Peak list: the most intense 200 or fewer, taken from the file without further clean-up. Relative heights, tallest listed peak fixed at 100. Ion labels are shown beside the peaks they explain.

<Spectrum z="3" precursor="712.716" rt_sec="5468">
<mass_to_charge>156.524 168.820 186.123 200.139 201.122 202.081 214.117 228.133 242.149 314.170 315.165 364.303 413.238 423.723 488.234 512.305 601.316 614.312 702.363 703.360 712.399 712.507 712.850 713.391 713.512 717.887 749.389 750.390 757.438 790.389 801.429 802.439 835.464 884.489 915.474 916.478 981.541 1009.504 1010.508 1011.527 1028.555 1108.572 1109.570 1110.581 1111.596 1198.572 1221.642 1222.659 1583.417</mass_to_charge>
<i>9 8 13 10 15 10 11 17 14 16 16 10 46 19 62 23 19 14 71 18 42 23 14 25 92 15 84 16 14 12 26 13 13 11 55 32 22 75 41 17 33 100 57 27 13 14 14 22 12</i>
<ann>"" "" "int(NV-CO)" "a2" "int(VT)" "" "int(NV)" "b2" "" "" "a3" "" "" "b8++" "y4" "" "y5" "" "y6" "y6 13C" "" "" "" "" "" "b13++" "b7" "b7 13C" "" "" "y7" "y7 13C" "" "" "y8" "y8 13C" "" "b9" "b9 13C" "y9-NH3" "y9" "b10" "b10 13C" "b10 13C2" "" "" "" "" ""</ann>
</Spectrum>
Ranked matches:
  [Carbamidomethyl]-GIDIHGVPYVINVTLPDEK: low, 40%
  GIDIH[Carbamidomethyl]GVPYVINVTLPDEK: very low, 5%
These differ only in where the modification sits.
Neutral mass: 2135.126 Da

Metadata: organism=Homo sapiens. Digestion: trypsin. Acquisition: HCD on Orbitrap Fusion Lumos.